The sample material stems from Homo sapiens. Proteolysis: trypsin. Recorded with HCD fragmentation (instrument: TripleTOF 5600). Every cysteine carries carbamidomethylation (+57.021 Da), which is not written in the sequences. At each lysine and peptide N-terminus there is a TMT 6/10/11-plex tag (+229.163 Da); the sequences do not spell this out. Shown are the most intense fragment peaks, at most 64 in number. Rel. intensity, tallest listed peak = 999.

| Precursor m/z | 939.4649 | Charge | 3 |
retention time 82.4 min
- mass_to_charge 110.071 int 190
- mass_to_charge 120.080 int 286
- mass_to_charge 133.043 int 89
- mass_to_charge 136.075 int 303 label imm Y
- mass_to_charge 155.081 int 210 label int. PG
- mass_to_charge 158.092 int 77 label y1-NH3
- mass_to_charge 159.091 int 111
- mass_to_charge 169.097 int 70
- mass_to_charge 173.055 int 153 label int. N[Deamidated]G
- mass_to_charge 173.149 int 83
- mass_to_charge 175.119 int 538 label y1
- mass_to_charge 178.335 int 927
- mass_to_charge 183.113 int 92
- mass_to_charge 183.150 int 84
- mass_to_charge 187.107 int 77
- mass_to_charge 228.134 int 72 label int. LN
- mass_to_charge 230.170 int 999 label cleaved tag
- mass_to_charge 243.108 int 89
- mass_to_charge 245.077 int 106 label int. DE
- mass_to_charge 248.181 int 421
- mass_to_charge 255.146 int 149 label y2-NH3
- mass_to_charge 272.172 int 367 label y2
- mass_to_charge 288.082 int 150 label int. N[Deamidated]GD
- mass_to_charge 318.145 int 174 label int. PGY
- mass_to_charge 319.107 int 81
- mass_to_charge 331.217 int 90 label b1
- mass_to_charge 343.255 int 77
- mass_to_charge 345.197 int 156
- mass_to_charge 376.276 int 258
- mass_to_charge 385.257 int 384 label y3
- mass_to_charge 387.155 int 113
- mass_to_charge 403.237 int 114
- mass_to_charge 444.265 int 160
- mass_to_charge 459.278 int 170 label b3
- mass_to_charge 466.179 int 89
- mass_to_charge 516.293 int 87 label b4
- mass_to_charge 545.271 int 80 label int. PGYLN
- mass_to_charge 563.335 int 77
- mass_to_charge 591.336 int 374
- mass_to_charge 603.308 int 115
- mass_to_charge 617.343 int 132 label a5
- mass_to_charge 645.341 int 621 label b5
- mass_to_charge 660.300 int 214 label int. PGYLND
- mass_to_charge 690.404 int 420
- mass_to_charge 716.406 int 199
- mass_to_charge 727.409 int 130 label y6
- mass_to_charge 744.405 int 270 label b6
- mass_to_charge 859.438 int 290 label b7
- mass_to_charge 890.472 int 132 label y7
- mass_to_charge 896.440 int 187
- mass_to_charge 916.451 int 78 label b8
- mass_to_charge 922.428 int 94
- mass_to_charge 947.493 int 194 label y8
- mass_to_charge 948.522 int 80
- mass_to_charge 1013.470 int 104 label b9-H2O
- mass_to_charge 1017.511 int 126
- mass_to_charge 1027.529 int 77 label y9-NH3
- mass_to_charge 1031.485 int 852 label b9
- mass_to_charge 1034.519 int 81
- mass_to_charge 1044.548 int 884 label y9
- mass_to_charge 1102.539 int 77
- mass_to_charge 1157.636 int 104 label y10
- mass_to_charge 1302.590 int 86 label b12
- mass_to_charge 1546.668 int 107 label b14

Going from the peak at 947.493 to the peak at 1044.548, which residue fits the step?
It works out to 97.055, which fits proline (P) (residue mass 97.053).

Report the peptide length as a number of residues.
It contains 25 residues.

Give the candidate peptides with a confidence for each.
TGAGEVN[Deamidated]GDVGDEDLLPGYLNDIPR (prob. 99%)

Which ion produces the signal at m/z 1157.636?
m/z 1157.636 = y10; the last 10 residues (LPGYLNDIPR), charge 1+.

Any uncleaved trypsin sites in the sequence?
The peptide contains none.

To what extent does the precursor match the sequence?
The theoretical value, m/z 939.4644, yields a relative error of +0.5 ppm.

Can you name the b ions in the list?
b1, b3, b4, b5, b6, b7, b8, b9, b12 and b14.